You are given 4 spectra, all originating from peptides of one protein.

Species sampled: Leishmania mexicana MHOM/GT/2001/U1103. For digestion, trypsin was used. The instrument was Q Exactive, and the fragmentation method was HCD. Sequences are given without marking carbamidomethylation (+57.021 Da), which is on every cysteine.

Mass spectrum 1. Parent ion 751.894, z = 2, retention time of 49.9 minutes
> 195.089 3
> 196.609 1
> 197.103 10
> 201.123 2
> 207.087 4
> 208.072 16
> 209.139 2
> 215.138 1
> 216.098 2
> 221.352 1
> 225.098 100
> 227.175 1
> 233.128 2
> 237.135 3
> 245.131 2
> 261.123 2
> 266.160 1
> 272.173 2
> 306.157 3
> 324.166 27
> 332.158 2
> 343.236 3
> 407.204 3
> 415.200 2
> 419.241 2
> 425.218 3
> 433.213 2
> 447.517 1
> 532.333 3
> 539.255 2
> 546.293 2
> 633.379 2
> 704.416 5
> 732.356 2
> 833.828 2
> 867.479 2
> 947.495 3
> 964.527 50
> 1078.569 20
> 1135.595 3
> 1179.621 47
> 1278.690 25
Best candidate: SHVTNPYATLMLR
Chance of being right: 99%
Peak identities:
> 195.089 3 = none
> 196.609 1 = none
> 197.103 10 = a2
> 201.123 2 = int VT
> 207.087 4 = b2-H2O
> 208.072 16 = none
> 209.139 2 = int HV-CO
> 215.138 1 = int TL
> 216.098 2 = int TN
> 221.352 1 = none
> 225.098 100 = b2
> 227.175 1 = none
> 233.128 2 = int PY-CO
> 237.135 3 = int HV
> 245.131 2 = int LM
> 261.123 2 = int PY
> 266.160 1 = none
> 272.173 2 = none
> 306.157 3 = b3-H2O
> 324.166 27 = b3
> 332.158 2 = none
> 343.236 3 = none
> 407.204 3 = b4-H2O
> 415.200 2 = none
> 419.241 2 = y3
> 425.218 3 = b4
> 433.213 2 = none
> 447.517 1 = none
> 532.333 3 = y4
> 539.255 2 = b5
> 546.293 2 = int PYATL
> 633.379 2 = y5
> 704.416 5 = y6
> 732.356 2 = none
> 833.828 2 = none
> 867.479 2 = y7
> 947.495 3 = y8-NH3
> 964.527 50 = y8
> 1078.569 20 = y9
> 1135.595 3 = none
> 1179.621 47 = y10
> 1278.690 25 = y11

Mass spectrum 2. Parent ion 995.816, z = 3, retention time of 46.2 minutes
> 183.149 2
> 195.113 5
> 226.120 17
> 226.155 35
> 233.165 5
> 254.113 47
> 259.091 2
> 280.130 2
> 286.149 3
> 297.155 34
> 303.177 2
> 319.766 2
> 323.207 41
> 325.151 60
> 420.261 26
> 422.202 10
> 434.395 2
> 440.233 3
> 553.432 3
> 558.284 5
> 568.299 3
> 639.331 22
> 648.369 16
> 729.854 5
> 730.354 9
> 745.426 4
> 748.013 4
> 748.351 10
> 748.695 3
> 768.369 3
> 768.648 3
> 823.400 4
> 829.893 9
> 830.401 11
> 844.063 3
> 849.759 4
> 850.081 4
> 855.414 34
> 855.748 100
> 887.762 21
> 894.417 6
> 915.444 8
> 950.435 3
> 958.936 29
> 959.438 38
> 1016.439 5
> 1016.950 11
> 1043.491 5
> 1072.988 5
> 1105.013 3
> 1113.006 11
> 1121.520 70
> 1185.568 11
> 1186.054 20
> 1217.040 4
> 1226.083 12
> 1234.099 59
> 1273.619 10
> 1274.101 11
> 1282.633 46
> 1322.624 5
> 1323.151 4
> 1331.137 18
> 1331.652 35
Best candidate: (pyro)-QAAAPPPKPLDEEAEMQRQFEAQHQR
Chance of being right: 99%
Peak identities:
> 183.149 2 = none
> 195.113 5 = int PP
> 226.120 17 = a3
> 226.155 35 = int PK
> 233.165 5 = none
> 254.113 47 = b3
> 259.091 2 = int EE
> 280.130 2 = none
> 286.149 3 = y2-NH3
> 297.155 34 = a4
> 303.177 2 = y2
> 319.766 2 = none
> 323.207 41 = int PPK
> 325.151 60 = b4
> 420.261 26 = int PPPK
> 422.202 10 = b5
> 434.395 2 = none
> 440.233 3 = y3
> 553.432 3 = none
> 558.284 5 = none
> 568.299 3 = y4
> 639.331 22 = y5
> 648.369 16 = int PPKPLD
> 729.854 5 = y11++
> 730.354 9 = none
> 745.426 4 = none
> 748.013 4 = none
> 748.351 10 = none
> 748.695 3 = none
> 768.369 3 = y6
> 768.648 3 = none
> 823.400 4 = none
> 829.893 9 = b16++
> 830.401 11 = b16++ 13C
> 844.063 3 = none
> 849.759 4 = none
> 850.081 4 = none
> 855.414 34 = none
> 855.748 100 = none
> 887.762 21 = none
> 894.417 6 = y14++
> 915.444 8 = y7
> 950.435 3 = y15-NH3++
> 958.936 29 = y15++
> 959.438 38 = y15++ 13C
> 1016.439 5 = y16++
> 1016.950 11 = none
> 1043.491 5 = y8
> 1072.988 5 = y17++
> 1105.013 3 = none
> 1113.006 11 = y18-NH3++
> 1121.520 70 = y18++
> 1185.568 11 = y19++
> 1186.054 20 = none
> 1217.040 4 = none
> 1226.083 12 = none
> 1234.099 59 = y20++
> 1273.619 10 = b23++
> 1274.101 11 = y21-NH3++
> 1282.633 46 = y21++
> 1322.624 5 = y22-NH3++
> 1323.151 4 = none
> 1331.137 18 = y22++
> 1331.652 35 = none

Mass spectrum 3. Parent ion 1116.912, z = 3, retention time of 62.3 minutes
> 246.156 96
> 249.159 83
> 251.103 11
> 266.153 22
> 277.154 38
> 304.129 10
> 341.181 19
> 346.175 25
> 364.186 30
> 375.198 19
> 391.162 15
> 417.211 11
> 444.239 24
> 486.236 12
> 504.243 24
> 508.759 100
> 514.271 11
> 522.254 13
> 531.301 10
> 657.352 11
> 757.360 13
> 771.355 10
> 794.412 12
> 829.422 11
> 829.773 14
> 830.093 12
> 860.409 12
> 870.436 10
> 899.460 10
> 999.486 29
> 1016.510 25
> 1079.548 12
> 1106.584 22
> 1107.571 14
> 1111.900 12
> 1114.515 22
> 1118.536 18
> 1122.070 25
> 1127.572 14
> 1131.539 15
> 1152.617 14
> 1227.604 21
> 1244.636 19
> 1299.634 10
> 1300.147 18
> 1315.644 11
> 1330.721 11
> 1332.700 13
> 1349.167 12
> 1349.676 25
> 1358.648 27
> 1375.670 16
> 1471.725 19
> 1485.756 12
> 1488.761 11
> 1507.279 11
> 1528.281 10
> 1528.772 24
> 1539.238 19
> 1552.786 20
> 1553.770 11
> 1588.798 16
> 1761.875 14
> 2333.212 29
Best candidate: IYSASIVESRPLTQSEVIMIDEINEREAR
Chance of being right: 99%
Peak identities:
> 246.156 96 = y2
> 249.159 83 = a2
> 251.103 11 = int YS
> 266.153 22 = y4++
> 277.154 38 = b2
> 304.129 10 = none
> 341.181 19 = none
> 346.175 25 = b3-H2O
> 364.186 30 = b3
> 375.198 19 = y3
> 391.162 15 = none
> 417.211 11 = b4-H2O
> 444.239 24 = y7++
> 486.236 12 = none
> 504.243 24 = b5-H2O
> 508.759 100 = y8++
> 514.271 11 = y4-NH3
> 522.254 13 = b5
> 531.301 10 = y4
> 657.352 11 = none
> 757.360 13 = y6-NH3
> 771.355 10 = none
> 794.412 12 = y13++
> 829.422 11 = none
> 829.773 14 = none
> 830.093 12 = none
> 860.409 12 = none
> 870.436 10 = y7-NH3
> 899.460 10 = none
> 999.486 29 = y8-NH3
> 1016.510 25 = y8
> 1079.548 12 = none
> 1106.584 22 = b10
> 1107.571 14 = none
> 1111.900 12 = none
> 1114.515 22 = y9-NH3
> 1118.536 18 = none
> 1122.070 25 = y19++
> 1127.572 14 = none
> 1131.539 15 = y9
> 1152.617 14 = none
> 1227.604 21 = y10-NH3
> 1244.636 19 = none
> 1299.634 10 = y22-NH3++
> 1300.147 18 = y22-NH3++ 13C
> 1315.644 11 = none
> 1330.721 11 = none
> 1332.700 13 = none
> 1349.167 12 = y23-NH3++
> 1349.676 25 = y23-NH3++ 13C
> 1358.648 27 = y11-NH3
> 1375.670 16 = y11
> 1471.725 19 = y12-NH3
> 1485.756 12 = none
> 1488.761 11 = none
> 1507.279 11 = none
> 1528.281 10 = y27-NH3++
> 1528.772 24 = y27-NH3++ 13C
> 1539.238 19 = none
> 1552.786 20 = none
> 1553.770 11 = none
> 1588.798 16 = none
> 1761.875 14 = none
> 2333.212 29 = b21

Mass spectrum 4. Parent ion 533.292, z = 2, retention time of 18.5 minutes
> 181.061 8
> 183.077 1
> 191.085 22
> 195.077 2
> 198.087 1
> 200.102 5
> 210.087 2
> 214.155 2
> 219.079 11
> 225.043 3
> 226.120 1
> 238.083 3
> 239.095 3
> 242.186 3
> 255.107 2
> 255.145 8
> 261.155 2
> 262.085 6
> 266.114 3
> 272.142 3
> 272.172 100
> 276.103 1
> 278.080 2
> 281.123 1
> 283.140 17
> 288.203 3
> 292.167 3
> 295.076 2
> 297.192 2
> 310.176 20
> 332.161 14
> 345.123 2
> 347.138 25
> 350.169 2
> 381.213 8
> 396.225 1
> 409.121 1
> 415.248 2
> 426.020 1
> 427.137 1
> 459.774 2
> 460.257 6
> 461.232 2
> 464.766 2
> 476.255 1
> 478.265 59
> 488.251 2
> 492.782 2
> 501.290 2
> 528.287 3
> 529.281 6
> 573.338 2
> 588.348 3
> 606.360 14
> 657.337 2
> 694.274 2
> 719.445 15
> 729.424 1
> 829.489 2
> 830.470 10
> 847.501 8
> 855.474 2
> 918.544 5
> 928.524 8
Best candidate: M(ox)AQLKPAYK
Chance of being right: 99%
Peak identities:
> 181.061 8 = none
> 183.077 1 = none
> 191.085 22 = a2
> 195.077 2 = none
> 198.087 1 = none
> 200.102 5 = int AQ
> 210.087 2 = none
> 214.155 2 = none
> 219.079 11 = b2
> 225.043 3 = none
> 226.120 1 = none
> 238.083 3 = none
> 239.095 3 = none
> 242.186 3 = int LK
> 255.107 2 = none
> 255.145 8 = none
> 261.155 2 = none
> 262.085 6 = none
> 266.114 3 = none
> 272.142 3 = none
> 272.172 100 = none
> 276.103 1 = none
> 278.080 2 = none
> 281.123 1 = none
> 283.140 17 = b3-CH4SO
> 288.203 3 = none
> 292.167 3 = y2-H2O
> 295.076 2 = none
> 297.192 2 = int KPA
> 310.176 20 = y2
> 332.161 14 = int PAY
> 345.123 2 = none
> 347.138 25 = b3
> 350.169 2 = none
> 381.213 8 = y3
> 396.225 1 = b4-CH4SO
> 409.121 1 = none
> 415.248 2 = none
> 426.020 1 = none
> 427.137 1 = none
> 459.774 2 = y8++
> 460.257 6 = y4-H2O
> 461.232 2 = none
> 464.766 2 = none
> 476.255 1 = none
> 478.265 59 = y4
> 488.251 2 = none
> 492.782 2 = none
> 501.290 2 = prec-CH4SO++
> 528.287 3 = none
> 529.281 6 = none
> 573.338 2 = none
> 588.348 3 = none
> 606.360 14 = y5
> 657.337 2 = none
> 694.274 2 = none
> 719.445 15 = y6
> 729.424 1 = none
> 829.489 2 = none
> 830.470 10 = y7-NH3
> 847.501 8 = y7
> 855.474 2 = b8-CH4SO
> 918.544 5 = y8
> 928.524 8 = none

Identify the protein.
Uncharacterized protein (LMXM_04_0050, E9AJY9).

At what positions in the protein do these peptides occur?
MAQLKPAYK (232-240), QAAAPPPKPLDEEAEMQRQFEAQHQR (275-300), IYSASIVESRPLTQSEVIMIDEINEREAR (367-395), SHVTNPYATLMLR (480-492).

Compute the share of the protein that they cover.
Coverage = 77/524 residues = 15%.